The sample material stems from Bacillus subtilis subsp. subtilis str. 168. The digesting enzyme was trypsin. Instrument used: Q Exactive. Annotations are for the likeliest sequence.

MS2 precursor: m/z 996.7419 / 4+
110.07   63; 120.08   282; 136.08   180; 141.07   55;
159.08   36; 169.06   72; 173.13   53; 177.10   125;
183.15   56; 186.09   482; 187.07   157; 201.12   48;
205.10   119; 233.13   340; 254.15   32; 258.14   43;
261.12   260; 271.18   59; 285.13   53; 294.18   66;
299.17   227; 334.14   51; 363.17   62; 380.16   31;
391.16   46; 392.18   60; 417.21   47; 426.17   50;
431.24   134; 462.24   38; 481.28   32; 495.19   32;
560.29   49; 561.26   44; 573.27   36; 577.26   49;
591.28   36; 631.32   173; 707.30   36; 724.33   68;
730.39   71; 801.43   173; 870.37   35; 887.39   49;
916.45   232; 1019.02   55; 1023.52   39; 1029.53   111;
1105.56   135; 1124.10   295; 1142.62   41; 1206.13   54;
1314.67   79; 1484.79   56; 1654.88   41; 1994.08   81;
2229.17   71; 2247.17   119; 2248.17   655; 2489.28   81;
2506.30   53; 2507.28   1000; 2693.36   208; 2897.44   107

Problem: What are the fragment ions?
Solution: 294.18 = y2; 431.24 = y3; 560.29 = y4; 631.32 = y5; 730.39 = y6; 801.43 = y7; 916.45 = y8; 1029.53 = y9; 1142.62 = y10; 1314.67 = y12; 1484.79 = y14; 1654.88 = y16; 1019.02 = y20^2; 2247.17 = y22; 1124.10 = y22^2; 2507.28 = y24; 2693.36 = y26; 2897.44 = y28; 186.09 = b2; 299.17 = b3; 462.24 = b4; 577.26 = b5; 724.33 = b6; 887.39 = b7; 2229.17 = y22-H2O; 2489.28 = y24-H2O; 169.06 = b2-NH3; 707.30 = b6-NH3; 870.37 = b7-NH3; 271.18 = a3; 141.07 = GT-H2O internal; 159.08 = GT internal; 173.13 = SL-CO internal; 177.10 = GF-CO internal; 187.07 = GE internal; 201.12 = SL internal; 205.10 = GF internal; 258.14 = SLG internal; 285.13 = HF internal; 334.14 = FGE internal; 392.18 = IYD internal; 426.17 = YDF internal; 110.07 = imm(H); 120.08 = imm(F); 136.08 = imm(Y)

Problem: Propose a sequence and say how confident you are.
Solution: {"ANIYDFYSLGFGEPYPISGTHGLGLGDLLDAVAEHFK": "99%"}